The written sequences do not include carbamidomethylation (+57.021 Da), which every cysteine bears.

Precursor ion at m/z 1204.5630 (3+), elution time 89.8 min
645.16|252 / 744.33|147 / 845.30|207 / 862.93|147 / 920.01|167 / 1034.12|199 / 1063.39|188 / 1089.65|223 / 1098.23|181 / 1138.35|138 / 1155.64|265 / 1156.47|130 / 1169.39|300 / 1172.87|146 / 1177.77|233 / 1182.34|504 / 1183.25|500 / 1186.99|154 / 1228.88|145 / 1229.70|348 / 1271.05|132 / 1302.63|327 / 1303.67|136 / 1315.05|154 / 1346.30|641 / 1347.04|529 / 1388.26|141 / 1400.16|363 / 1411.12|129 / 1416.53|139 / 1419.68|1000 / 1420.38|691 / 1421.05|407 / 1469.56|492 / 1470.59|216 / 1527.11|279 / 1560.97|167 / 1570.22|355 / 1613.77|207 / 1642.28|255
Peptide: AGAEGSSNVFSM(ox)FDQTQIQEFKEAFTVIDQNR selected as M+1
Match probability: 0.80
Alternatives: none found
Precursor neutral mass: 3610.667 Da (M+1 peak)
Ion assignments: y5 (645.16), y6 (744.33), y7 (845.30), y9 (1063.39), y17²⁺ (1034.12), y18²⁺ (1098.23), y19²⁺ (1155.64), y20²⁺ (1228.88), y21²⁺ (1302.63), y22²⁺ (1346.30), y23²⁺ (1419.68), y24²⁺ (1469.56), y26²⁺ (1570.22), b14 (1416.53), y14²⁺ or y21-H2O³⁺ (862.93)

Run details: Proteolysis was carried out with trypsin. The spectra were recorded with CID fragmentation. Fragment masses are of low resolution, good to about 0.5 m/z.